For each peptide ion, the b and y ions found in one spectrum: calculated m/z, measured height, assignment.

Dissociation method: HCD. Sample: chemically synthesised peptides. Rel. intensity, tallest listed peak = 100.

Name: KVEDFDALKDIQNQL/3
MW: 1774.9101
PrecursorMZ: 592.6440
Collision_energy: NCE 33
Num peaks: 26
132.102 64 y1
228.171 16 b2
260.160 15 y2
357.213 32 b3
367.671 6 b6^2
374.203 6 y3
403.190 2 b7^2
472.240 47 b4
486.280 3 y8^2
523.779 2 b9^2
579.312 5 y10^2
581.293 100 b10^2
619.309 27 b5
637.835 55 b11^2
701.864 24 b12^2
710.359 10 y12^2
734.336 55 b6
758.886 18 b13^2
805.373 42 b7
822.915 3 b14^2
824.415 6 y14^2
858.468 2 y7
918.457 42 b8
1046.552 5 b9
1161.579 5 b10
1274.663 3 b11

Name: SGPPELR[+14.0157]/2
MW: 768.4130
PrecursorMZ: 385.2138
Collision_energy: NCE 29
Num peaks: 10
145.061 7 b2
189.135 12 y1
242.114 2 b3
264.661 18 y4^2
302.219 17 y2
313.187 85 y5^2
431.261 6 y3
528.314 100 y4
625.367 16 y5
682.388 2 y6

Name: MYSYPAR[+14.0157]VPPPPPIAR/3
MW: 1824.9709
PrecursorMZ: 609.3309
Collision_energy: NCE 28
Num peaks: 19
175.119 2 y1
295.111 12 b2
325.703 3 y6^2
374.229 6 y7^2
382.143 6 b3
422.756 11 y8^2
456.293 3 y4
540.271 3 b9^2
553.346 8 y5
588.797 2 b10^2
641.393 48 y12^2
650.398 13 y6
722.925 14 y13^2
747.451 11 y7
766.441 100 y14^2
844.504 11 y8
847.972 29 y15^2
883.413 2 b7
982.482 9 b8

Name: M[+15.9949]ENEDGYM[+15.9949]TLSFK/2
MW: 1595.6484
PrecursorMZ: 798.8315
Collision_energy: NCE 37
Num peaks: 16
147.113 59 y1
277.085 50 b2
294.181 58 y2
381.213 100 y3
391.128 27 b3
494.297 37 y4
520.171 9 b4
595.345 44 y5
635.198 4 b5
742.380 17 y6
855.283 2 b7
905.444 4 y7
962.465 16 y8
1077.492 9 y9
1206.535 5 y10
1320.578 2 y11

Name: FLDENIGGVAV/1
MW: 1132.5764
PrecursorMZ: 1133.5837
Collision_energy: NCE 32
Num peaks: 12
189.123 11 y2
261.160 33 b2
376.187 70 b3
402.235 5 y5
505.229 39 b4
515.319 12 y6
619.272 100 b5
732.356 89 b6
789.378 15 b7
846.399 32 b8
945.468 22 b9
1016.505 6 b10

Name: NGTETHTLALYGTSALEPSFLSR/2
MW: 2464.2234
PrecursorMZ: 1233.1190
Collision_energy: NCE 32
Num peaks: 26
172.072 7 b2
175.119 10 y1
262.151 7 y2
375.235 10 y3
640.269 27 b6
706.388 100 y6
741.316 48 b7
835.431 21 y7
854.400 32 b8
925.437 62 b9
948.515 16 y8
982.018 10 y18^2
1019.552 11 y9
1038.521 33 b10
1106.584 21 y10
1201.585 24 b11
1207.632 24 y11
1258.606 8 b12
1264.653 92 y12
1359.654 9 b13
1427.717 80 y13
1540.801 52 y14
1611.838 68 y15
1724.922 28 y16
1759.850 10 b17
1825.969 35 y17